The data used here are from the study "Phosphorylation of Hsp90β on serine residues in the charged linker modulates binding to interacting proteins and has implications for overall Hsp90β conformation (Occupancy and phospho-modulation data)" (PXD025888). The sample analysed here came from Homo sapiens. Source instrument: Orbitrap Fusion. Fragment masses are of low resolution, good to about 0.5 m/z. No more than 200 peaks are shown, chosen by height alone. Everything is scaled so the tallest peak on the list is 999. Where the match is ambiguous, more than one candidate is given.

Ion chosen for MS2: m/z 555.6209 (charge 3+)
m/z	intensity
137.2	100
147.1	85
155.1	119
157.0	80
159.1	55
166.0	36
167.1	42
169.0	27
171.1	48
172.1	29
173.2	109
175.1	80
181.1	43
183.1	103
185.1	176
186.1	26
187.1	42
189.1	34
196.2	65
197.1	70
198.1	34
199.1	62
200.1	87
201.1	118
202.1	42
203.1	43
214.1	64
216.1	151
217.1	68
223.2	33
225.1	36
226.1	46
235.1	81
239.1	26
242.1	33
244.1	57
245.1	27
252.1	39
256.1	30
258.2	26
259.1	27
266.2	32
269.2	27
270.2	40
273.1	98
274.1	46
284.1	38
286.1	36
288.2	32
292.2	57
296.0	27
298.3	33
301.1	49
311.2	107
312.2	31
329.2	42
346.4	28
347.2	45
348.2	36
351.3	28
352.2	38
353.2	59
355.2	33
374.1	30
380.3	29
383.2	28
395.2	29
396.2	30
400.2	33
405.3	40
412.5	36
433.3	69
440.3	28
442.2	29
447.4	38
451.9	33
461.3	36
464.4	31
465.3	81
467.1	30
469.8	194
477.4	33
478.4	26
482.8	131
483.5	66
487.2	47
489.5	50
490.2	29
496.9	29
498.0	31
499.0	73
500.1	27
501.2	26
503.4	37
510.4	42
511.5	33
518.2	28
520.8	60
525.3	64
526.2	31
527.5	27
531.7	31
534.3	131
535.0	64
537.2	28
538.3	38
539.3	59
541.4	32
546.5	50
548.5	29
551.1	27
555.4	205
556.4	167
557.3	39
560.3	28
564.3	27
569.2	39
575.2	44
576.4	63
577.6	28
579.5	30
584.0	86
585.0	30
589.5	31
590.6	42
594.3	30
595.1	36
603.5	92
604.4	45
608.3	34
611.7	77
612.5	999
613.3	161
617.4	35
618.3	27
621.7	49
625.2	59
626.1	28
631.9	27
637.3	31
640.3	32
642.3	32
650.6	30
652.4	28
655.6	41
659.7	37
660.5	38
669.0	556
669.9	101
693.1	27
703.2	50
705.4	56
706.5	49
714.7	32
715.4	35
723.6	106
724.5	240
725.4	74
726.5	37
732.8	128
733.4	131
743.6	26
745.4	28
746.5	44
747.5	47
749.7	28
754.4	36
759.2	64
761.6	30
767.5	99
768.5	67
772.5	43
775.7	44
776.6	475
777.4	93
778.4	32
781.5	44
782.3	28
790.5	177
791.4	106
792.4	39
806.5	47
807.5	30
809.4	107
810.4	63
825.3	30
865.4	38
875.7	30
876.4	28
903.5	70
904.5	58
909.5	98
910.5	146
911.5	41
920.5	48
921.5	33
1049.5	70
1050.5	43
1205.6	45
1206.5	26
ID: LSQIGVENTEENR[Label:13C(6)15N(4)]R[Label:13C(6)15N(4)] (prob. 0.99)
Mods: a heavy SILAC label on R13 and a heavy SILAC label on R14
Precursor error: +1.0 ppm
Explained intensity: 28%
Protein: Fructose-bisphosphate aldolase C (ALDOC, P09972)
Residues: 44-57
Neutral mass: 1663.841 Da
Order taken from the database: N8-T9
Interpreted peaks: y1 (185.1) | y2 (351.3) | y3 (465.3) | y5 (723.6) | y7 2+ (469.8) | y8 2+ (534.3) | y9 2+ (584.0) | y10 2+ (612.5) | y11 2+ (669.0) | y13 2+ (776.6) | b2 (201.1) | b3 (329.2) | b4 (442.2) | y10-H2O 2+ (603.5) | y13-H2O 2+ (767.5) | b2-H2O (183.1) | b3-H2O (311.2) | a2 (173.2)